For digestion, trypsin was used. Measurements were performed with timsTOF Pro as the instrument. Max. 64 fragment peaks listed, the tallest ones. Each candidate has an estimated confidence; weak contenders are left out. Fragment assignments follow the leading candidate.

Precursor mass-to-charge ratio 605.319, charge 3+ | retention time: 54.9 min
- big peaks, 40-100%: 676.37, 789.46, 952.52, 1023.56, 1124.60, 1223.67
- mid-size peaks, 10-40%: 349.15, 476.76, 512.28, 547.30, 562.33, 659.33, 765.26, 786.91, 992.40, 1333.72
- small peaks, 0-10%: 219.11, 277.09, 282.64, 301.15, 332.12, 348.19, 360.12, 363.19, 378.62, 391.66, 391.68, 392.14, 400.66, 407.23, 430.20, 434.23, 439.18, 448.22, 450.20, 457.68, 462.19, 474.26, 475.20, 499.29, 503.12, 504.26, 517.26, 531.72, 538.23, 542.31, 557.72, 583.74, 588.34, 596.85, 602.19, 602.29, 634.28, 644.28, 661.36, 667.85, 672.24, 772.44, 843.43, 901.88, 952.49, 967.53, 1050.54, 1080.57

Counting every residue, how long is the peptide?
The peptide is 16 residues long.

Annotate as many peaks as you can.
y3 at 363.19; y4 at 434.23; y5 at 562.33; y6 at 676.37; y7 at 789.46; y8 at 952.52; y8 2+ at 476.76; y9 at 1023.56; y9 2+ at 512.28; y10 at 1124.60; y11 at 1223.67; y12-H2O at 1333.72; internal-AYL at 348.19; internal-GYQ at 349.15; internal-GYQV at 448.22

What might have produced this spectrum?
IEGYQVTAYLNKATSR 99%

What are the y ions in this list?
y3, y4, y5, y6, y7, y8, y9, y10 and y11.

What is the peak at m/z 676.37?
For m/z 676.37, the assignment is y6: the last 6 residues (NKATSR), charge 1+.

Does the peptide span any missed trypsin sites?
The enzyme failed to cut after K12, giving a count of 1.

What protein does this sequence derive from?
Vitellogenin (vtg1, Q92093, Oncorhynchus mykiss), residues 1202 to 1217 (other genes whose proteins hold it: 42).